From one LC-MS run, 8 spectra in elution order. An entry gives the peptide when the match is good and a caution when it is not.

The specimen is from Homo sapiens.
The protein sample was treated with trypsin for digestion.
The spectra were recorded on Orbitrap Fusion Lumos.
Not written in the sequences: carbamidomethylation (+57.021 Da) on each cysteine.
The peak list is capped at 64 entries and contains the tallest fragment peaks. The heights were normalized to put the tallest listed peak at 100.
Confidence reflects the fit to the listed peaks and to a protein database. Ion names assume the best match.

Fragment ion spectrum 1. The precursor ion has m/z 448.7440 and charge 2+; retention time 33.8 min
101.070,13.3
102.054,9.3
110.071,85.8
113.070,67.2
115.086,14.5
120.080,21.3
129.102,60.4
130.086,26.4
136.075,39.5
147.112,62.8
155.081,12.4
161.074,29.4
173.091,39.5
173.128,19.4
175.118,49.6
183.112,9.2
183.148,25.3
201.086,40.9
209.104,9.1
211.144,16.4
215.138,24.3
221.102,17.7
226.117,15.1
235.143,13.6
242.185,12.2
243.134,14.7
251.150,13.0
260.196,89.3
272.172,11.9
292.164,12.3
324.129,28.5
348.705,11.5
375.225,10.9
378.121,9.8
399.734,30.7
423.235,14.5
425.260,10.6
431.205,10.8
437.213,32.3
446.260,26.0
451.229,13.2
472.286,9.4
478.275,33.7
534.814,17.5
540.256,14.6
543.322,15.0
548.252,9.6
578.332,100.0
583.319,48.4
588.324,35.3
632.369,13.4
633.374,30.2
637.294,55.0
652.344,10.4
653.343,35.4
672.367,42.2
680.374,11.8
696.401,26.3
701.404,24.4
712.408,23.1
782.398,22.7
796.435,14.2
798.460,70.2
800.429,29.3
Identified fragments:
102.054,immonium E
110.071,immonium H
129.102,y1-H2O
130.086,y1-NH3
147.112,y1
173.091,a2
201.086,b2
226.117,b4²⁺
242.185,y2-H2O
260.196,y2
292.164,y5²⁺
324.129,internal HAD
348.705,y6²⁺
375.225,y3
423.235,a4
437.213,internal LHAD
446.260,y4
451.229,b4
583.319,y5
637.294,b6
696.401,y6
Top candidate: AELHADLK
Assignment confidence: secure
Alternative assignments: none close
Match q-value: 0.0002
Protein: Alpha-2-macroglobulin receptor-associated protein (LRPAP1, P30533)
Species: Homo sapiens
Peptide ends: one end was not made by the enzyme

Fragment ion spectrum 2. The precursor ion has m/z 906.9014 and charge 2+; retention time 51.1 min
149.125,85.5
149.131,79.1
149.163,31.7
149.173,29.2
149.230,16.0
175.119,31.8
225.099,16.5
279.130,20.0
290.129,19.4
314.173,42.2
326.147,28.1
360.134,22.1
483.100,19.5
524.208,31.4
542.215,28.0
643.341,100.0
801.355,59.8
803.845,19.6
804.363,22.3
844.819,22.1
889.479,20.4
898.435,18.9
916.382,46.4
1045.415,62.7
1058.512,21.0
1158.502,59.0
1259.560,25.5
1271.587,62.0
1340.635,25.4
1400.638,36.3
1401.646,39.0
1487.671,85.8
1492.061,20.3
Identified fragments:
175.119,y1
225.099,internal HS
326.147,b3
524.208,b5-H2O
542.215,b5
801.355,y6
803.845,y13-H2O²⁺
804.363,y13-NH3²⁺
916.382,y7
1045.415,y8
1158.502,y9
1271.587,y10
1400.638,y11
1401.646,y11+i
1487.671,y12
Top candidate: STHSELLEDYYQS(fo)GR
Assignment confidence: probable
Alternative assignments: none close
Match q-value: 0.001
Protein: ATP-binding cassette sub-family D member 3 (ABCD3, P28288)
Species: Homo sapiens

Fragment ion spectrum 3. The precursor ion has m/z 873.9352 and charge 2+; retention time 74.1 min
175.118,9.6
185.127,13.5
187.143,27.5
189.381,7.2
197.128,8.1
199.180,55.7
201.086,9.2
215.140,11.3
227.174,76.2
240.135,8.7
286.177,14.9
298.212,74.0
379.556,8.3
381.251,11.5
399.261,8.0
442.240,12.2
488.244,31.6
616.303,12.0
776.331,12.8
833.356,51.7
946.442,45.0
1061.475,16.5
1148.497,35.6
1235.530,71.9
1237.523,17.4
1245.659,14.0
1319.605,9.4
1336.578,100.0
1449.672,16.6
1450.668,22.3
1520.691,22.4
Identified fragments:
185.127,internal LA
187.143,internal LT-CO
197.128,internal LT-H2O
199.180,a2
215.140,internal LT
227.174,b2
286.177,internal ALT
298.212,b3
399.261,internal LALT
488.244,y4
616.303,y5
776.331,y6
833.356,y7
946.442,y8
1061.475,y9
1148.497,y10
1235.530,y11
1336.578,y12
1449.672,y13
1450.668,y13+i
1520.691,y14
Top candidate: LLALTSSDLGCQPS(fo)RT
Assignment confidence: uncertain
Alternative assignments: LLALTSSDLGCQPSRT(fo), outside chance
Positional isomers that this scan does not fully resolve.
Protein: Transmembrane protein 192 (TMEM192, Q8IY95)
Species: Homo sapiens

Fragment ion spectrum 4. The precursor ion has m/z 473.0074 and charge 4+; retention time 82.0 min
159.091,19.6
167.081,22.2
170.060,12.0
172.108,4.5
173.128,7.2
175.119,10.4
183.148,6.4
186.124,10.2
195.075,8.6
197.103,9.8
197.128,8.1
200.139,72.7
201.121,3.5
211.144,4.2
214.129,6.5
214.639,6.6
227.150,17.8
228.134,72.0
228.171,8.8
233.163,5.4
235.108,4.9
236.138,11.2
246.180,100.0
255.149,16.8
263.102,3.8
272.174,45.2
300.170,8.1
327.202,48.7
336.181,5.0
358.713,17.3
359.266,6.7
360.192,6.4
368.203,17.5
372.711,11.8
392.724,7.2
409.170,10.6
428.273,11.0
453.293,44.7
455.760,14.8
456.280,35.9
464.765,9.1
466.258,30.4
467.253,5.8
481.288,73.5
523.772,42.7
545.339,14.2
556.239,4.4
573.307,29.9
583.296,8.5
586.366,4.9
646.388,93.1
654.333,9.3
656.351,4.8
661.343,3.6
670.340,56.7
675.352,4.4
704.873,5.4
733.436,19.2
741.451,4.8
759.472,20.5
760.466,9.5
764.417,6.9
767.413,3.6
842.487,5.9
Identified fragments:
175.119,y1
197.103,b2-NH3
214.129,b2
214.639,y3²⁺
272.174,y2
336.181,y6²⁺
368.203,b4
372.711,b8²⁺
392.724,y7²⁺
428.273,y3
453.293,a5
466.258,y8²⁺
481.288,b5
523.772,y9²⁺
573.307,y10²⁺
583.296,y5-NH3
654.333,y6-NH3
704.873,y13²⁺
767.413,y7-NH3
Top candidate: GRPGLPS(-h2o)PVDFLAGDRPR
Assignment confidence: probable
Alternative assignments: none close
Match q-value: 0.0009
Protein: Receptor for retinol uptake STRA6 (STRA6, Q9BX79)
Species: Homo sapiens

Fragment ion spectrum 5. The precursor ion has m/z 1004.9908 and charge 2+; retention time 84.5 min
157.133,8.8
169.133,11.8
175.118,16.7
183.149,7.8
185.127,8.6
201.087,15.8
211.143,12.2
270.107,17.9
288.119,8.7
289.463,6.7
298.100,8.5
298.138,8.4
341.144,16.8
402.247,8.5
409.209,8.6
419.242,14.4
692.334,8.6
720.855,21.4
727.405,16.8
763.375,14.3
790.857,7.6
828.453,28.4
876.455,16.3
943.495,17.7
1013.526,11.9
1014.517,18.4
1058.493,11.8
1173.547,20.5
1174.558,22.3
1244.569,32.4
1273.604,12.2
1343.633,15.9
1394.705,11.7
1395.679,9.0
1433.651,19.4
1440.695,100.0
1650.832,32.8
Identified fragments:
175.118,y1
183.149,internal PL-CO
201.087,b2
211.143,internal PL
270.107,b3-H2O
288.119,b3
341.144,b4-H2O
402.247,y3
720.855,y13²⁺
727.405,y6
828.453,y7
943.495,y8
1058.493,y9
1244.569,y11
1343.633,y12
1440.695,y13
1650.832,y15
Top candidate: AESAPLPVS(fo)ADDTPEVLNR
Assignment confidence: probable
Alternative assignments: none close
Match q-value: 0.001
Protein: Phosphatidate cytidylyltransferase 2 (CDS2, O95674)
Species: Homo sapiens

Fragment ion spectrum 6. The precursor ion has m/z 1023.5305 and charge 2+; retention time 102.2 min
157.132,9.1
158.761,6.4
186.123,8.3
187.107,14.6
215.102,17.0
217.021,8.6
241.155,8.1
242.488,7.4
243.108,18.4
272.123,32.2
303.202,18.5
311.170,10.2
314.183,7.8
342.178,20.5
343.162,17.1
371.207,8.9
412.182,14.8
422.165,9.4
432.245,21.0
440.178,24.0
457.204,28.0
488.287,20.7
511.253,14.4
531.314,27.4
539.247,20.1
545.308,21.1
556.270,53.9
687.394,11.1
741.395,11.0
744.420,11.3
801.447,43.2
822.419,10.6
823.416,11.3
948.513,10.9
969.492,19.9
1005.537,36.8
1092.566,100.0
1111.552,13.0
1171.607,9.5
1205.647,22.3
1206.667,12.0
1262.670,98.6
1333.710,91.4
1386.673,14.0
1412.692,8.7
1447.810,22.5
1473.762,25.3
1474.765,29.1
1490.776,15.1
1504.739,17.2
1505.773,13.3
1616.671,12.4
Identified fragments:
187.107,a2
215.102,b2
272.123,b3
303.202,y3
343.162,b4
432.245,y4
440.178,b5-H2O
531.314,y5
539.247,b6-H2O
687.394,y7
744.420,y8
801.447,y9
823.416,b9-H2O
948.513,y10
1005.537,y11
1092.566,y12
1205.647,y13
1262.670,y14
1333.710,y15
Top candidate: DVGAN(deam)VRAGISGFGGGVVEGVK
Assignment confidence: probable
Alternative assignments: DVGANVRAGISGFGGGVVEGVK via the M+1 peak, outside chance
Deamidation and a 13C precursor both add about 1 Da.
Protein: Transmembrane and coiled-coil domains protein 2 (TMCC2, O75069)
Species: Homo sapiens

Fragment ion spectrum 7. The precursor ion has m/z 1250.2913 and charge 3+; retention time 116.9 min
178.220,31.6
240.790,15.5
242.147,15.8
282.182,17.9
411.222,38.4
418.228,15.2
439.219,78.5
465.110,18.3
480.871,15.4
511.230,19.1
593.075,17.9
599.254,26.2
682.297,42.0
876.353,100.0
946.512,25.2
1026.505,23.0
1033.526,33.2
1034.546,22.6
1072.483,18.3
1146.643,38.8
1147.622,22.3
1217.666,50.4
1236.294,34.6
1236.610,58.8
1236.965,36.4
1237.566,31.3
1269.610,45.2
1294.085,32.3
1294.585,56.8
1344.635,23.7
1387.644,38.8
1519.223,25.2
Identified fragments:
418.228,y4
946.512,y10
1026.505,b10
1146.643,y12
1217.666,y13
1269.610,b12
Top candidate: FGSADNIAHLKDPLEDGPPEEAARALSGSATLVSSPK via the M+1 peak
Assignment confidence: uncertain
Alternative assignments: none close

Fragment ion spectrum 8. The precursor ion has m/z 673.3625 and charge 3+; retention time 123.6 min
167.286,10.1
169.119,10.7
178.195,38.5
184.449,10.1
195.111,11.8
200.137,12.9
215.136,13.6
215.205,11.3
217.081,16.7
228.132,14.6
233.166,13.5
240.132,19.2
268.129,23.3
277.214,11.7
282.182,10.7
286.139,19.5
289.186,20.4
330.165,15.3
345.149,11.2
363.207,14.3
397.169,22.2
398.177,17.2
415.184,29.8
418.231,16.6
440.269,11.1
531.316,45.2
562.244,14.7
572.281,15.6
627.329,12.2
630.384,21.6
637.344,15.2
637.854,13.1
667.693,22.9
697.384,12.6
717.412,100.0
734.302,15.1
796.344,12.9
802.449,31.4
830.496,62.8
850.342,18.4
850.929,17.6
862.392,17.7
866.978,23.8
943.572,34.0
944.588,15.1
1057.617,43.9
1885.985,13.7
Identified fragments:
200.137,y2-H2O
228.132,internal NL
268.129,b2-H2O
286.139,b2
289.186,y3
397.169,b3-H2O
415.184,b3
418.231,y4
531.316,y5
562.244,b4
630.384,y6
667.693,prec-NH3³⁺
717.412,y7
734.302,b6
802.449,y15²⁺
830.496,y8
862.392,b7
866.978,y16²⁺
943.572,y9
1057.617,y10
Top candidate: (fo)-EKEFGDKVNLLSVLEAAK
Assignment confidence: probable
Alternative assignments: none close
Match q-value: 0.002
Protein: Peroxiredoxin-like 2A (PRXL2A, Q9BRX8)
Species: Homo sapiens